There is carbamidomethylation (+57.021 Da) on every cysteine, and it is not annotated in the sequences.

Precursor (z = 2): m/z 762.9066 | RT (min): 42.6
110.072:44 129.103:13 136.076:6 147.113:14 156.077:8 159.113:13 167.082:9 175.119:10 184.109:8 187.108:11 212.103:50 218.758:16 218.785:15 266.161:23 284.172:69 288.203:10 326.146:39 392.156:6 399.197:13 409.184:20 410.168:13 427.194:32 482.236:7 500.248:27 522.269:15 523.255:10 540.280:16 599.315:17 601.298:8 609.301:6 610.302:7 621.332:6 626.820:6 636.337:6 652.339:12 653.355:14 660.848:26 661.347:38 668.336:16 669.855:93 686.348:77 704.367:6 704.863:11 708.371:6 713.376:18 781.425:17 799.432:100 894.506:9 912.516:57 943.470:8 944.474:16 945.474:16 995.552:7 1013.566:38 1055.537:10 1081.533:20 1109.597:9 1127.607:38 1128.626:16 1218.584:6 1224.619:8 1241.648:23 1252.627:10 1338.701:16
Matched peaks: 110.072 (imm(H)); 129.103 (y1-H2O); 147.113 (y1); 159.113 (a2); 184.109 (int. PN-CO); 187.108 (b2); 212.103 (int. PN); 266.161 (y2-H2O); 284.172 (y2); 326.146 (int. PNN); 399.197 (y3); 427.194 (int. PNNT); 482.236 (y4-H2O); 500.248 (y4); 540.280 (int. PNNTI); 599.315 (y5); 621.332 (y11++); 660.848 (y12-H2O++); 661.347 (y12-NH3++); 668.336 (y6-H2O); 669.855 (y12++); 686.348 (y6); 704.367 (y13-H2O++); 704.863 (y13-NH3++); 708.371 (b7-H2O); 713.376 (y13++); 781.425 (y7-H2O); 799.432 (y7); 894.506 (y8-H2O); 912.516 (y8); 995.552 (y9-H2O); 1013.566 (y9); 1127.607 (y10); 1224.619 (b12-NH3); 1241.648 (b12); 1338.701 (y12)
Rank 1: VSPNNTIISVTDHK 99%
PTMs: none | Calculated monoisotopic mass: 1523.7944 Da | Error: +2.8 ppm | Intensity explained: 76% | Backbone bonds with an ion: 13 of 13 | From protein: Mitochondrial ribosomal protein S11 (mRpS11, Q9VEN6) | Organism: Drosophila melanogaster | Precursor neutral mass: 1523.799 Da | Order not shown by the fragments: none

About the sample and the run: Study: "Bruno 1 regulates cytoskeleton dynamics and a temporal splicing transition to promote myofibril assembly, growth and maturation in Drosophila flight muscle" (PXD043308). The sample was prepared from Drosophila melanogaster. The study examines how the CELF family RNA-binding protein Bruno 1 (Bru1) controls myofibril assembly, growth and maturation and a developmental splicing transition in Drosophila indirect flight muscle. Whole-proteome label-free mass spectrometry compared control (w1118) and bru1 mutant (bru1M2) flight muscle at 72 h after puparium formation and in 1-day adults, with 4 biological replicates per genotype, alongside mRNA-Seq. Dissected flight muscle (30 flies per sample) processed with iST kit (trypsin); peptides separated on 25 cm C18 nanoLC column, 100 min gradient; Q Exactive HF, data-dependent top-10 acquisition, label-free. The proteins underwent trypsin digestion. Mass spectrometer: Q Exactive HF. Fragmentation method: HCD.